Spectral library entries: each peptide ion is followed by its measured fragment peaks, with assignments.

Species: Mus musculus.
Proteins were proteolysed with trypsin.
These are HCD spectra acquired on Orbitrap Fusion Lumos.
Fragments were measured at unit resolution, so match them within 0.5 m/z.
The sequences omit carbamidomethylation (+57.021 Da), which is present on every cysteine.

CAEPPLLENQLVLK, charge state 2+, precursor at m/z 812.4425
113.2 5
120.0 6
129.1 9 = y1-H2O
131.1 14
147.1 24 = y1
148.1 8
149.0 15
171.1 5
175.1 9
183.2 7
187.1 5
199.1 4
200.1 7
203.2 5
204.1 15 = a2
205.1 6
211.2 4
227.1 4
232.1 18 = b2
242.2 5 = y2-H2O
260.3 9 = y2
280.0 5
297.1 5
315.1 4
325.3 6
331.3 4
343.2 4 = b3-H2O
359.3 4 = y3
361.1 20 = b3
470.2 4
523.1 4
541.2 5
550.0 4
572.3 4
573.3 4
584.2 7
621.3 6
625.3 8
632.6 100 = y11^2
644.1 5
645.4 4
664.4 5
697.4 6
714.4 6 = y6
722.0 4
743.4 5
752.3 13
759.2 5
769.2 5
781.7 9
790.5 8
792.4 5
793.4 4
794.3 6
803.8 13
843.5 6 = y7
844.4 8
865.5 7
936.5 5
956.6 6 = y8
981.3 5
989.4 11
990.5 7
1004.6 4
Confidence in the match: 99%

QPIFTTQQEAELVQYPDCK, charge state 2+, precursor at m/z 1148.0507
120.1 10 = immonium F
129.1 8 = y1-H2O
131.0 6
147.1 19 = y1
203.2 6
211.3 6
226.1 11 = b2
233.1 9
249.1 7
261.1 6
294.2 6
307.2 45 = y2
322.3 6
329.0 7
339.2 13 = b3
345.1 8
373.1 7
386.0 7
422.3 6 = y3
440.2 9
441.2 13
442.1 8
468.3 7 = b4-H2O
469.3 12 = b4-NH3
501.3 6 = y4-H2O
519.2 100 = y4
520.2 17 = y4+i
541.0 11
551.2 6
552.3 11
559.4 9 = a5
570.3 21 = b5-NH3
571.4 9 = b5-NH3+i
609.1 7
635.3 8
653.3 13
654.3 10
659.4 7
664.1 10
670.3 12 = b6-H2O
671.2 7
682.3 39 = y5
683.3 7 = y5+i
698.6 6
706.8 9
780.4 7
781.3 7
787.0 8
789.4 6
792.4 10 = y6-H2O
793.3 28 = y6-NH3
794.3 12 = y6-NH3+i
798.4 11 = b7-H2O
800.4 7
806.4 7
810.3 15 = y6
811.3 7 = y6+i
816.2 7
817.9 6
906.4 12
909.4 11 = y7
910.5 10
919.6 6
927.3 7
Confidence in the match: 99%

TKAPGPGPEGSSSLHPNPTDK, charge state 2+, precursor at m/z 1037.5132
127.1 3
129.2 5
144.9 3
147.0 4 = y1
212.0 3 = b2-H2O
227.2 4
230.2 3 = b2
234.1 4
301.1 5 = b3
309.3 5
381.0 3
442.1 4
460.2 19 = y4
461.1 5 = y4+i
479.2 4
480.1 3
574.2 3 = y5
584.2 3
585.5 3
593.1 4
594.0 38
595.0 11
605.6 3
631.3 3
644.9 3
651.0 4
653.3 3 = y6-H2O
654.2 3
657.9 4
671.3 31 = y6
672.3 10 = y6+i
673.1 3
724.2 4
733.4 4
737.4 5
763.2 3
766.3 3
790.3 4 = y7-H2O
801.7 5
808.4 7 = y7
809.3 4 = y7+i
810.5 22 = y16^2
811.3 6
814.6 9
815.5 5
821.6 4
823.6 5
838.9 8 = y17^2
839.6 7
849.9 3
860.6 3
878.7 12
887.7 100 = y18^2
888.5 26
905.6 3
914.4 7
923.2 24 = y19^2
924.0 5
931.4 9
953.3 3
957.6 3
964.6 6
973.6 3
1020.3 4
Confidence in the match: 99%